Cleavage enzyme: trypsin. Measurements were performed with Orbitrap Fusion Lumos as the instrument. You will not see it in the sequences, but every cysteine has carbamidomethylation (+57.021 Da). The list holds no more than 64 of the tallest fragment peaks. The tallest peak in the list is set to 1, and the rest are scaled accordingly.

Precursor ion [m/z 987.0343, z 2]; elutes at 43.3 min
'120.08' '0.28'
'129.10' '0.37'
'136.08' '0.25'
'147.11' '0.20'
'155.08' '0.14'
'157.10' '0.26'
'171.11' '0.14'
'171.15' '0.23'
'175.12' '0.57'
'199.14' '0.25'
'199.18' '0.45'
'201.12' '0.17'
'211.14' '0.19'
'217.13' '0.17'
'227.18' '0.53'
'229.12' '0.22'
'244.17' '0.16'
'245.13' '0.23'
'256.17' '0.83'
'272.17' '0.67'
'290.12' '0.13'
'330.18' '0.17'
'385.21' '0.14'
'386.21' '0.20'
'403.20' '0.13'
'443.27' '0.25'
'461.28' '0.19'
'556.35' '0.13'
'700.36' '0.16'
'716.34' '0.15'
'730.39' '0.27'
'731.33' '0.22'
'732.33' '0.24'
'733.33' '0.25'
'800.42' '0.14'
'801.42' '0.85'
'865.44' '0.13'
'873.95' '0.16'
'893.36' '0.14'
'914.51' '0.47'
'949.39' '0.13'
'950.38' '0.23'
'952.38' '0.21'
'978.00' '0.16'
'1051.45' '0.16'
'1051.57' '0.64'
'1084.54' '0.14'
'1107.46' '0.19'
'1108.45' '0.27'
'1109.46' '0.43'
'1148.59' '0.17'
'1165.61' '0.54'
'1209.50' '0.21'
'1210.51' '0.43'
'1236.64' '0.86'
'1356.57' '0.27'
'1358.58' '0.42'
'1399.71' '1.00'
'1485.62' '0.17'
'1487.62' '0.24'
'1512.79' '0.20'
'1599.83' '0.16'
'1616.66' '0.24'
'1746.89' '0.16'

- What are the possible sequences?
  LIFSLYANHLAAQQIDR
Chance of being right: 99%

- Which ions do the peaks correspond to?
  120.08 immonium F, 136.08 immonium Y, 175.12 y_1, 199.18 a_2, 201.12 internal SL, 227.18 b_2, 229.12 internal ID, 256.17 internal LAA, 443.27 b_4-H2O, 461.28 b_4, 556.35 b_5-H2O, 700.36 y_12^2, 730.39 y_6, 800.42 y_14^2, 801.42 y_7, 865.44 y_15-NH3^2, 873.95 y_15^2, 914.51 y_8, 1051.57 y_9, 1148.59 y_10-NH3, 1165.61 y_10, 1236.64 y_11, 1399.71 y_12, 1512.79 y_13, 1599.83 y_14, 1746.89 y_15

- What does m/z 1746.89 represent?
  The ion y_15 gives the peak at m/z 1746.89; it corresponds to the last 15 residues (FSLYANHLAAQQIDR), charge 1+.

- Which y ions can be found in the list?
  y1, y6, y7, y8, y9, y10, y11, y12, y13, y14 and y15.

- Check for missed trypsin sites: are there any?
  None were missed.